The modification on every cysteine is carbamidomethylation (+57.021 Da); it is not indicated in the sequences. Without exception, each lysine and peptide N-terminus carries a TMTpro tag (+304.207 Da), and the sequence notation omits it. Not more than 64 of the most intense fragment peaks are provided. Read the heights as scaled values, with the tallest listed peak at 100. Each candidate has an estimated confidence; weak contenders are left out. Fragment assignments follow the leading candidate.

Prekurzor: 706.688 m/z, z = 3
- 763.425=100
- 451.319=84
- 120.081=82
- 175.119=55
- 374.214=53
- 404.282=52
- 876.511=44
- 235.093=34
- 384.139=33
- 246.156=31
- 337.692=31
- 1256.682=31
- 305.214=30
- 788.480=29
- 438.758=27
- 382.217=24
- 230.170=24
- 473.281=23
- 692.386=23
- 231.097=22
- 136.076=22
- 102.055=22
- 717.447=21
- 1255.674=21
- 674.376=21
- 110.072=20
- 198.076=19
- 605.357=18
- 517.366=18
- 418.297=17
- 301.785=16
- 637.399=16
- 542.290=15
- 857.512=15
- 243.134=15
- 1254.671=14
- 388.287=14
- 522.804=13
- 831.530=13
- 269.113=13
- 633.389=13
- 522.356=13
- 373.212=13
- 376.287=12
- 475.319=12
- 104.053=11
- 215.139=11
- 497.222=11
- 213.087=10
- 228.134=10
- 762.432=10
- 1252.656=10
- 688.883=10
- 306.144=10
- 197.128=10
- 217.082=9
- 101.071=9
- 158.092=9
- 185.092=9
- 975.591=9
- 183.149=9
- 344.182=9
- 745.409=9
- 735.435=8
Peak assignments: 235.093 -> y2 +TD, 404.282 -> b1 +V, 605.357 -> b3 +SN, 692.386 -> b4 +S, 763.425 -> b5 +A, 876.511 -> b6 +L, 217.082 -> y2-H2O, 674.376 -> b4-H2O, 745.409 -> b5-H2O, 376.287 -> a1, 735.435 -> a5, 306.144 -> int SAF, 344.182 -> int TEL, 102.055 -> E immonium, 104.053 -> M immonium, 120.081 -> F immonium, 305.214 -> whole tag
Candidates: {"VSNSALVSAFMTELETD": "90%"}
Mods: only the fixed ones
Molecular formula: C85[13C]7H149N19[15N]2O33S
Calculated monoisotopic mass: 2117.0523 Da
Share of listed intensity explained: 35%
Bonds covered: 6 of 16
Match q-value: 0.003

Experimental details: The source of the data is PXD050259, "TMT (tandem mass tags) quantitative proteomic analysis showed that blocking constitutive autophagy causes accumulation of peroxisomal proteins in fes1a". Sample source (organism): Arabidopsis thaliana. Sample conditions: material: seedlings; medium: MS solid medium. The proteins were cleaved with trypsin. The instrument in this experiment was Q Exactive HF; ions were fragmented by HCD.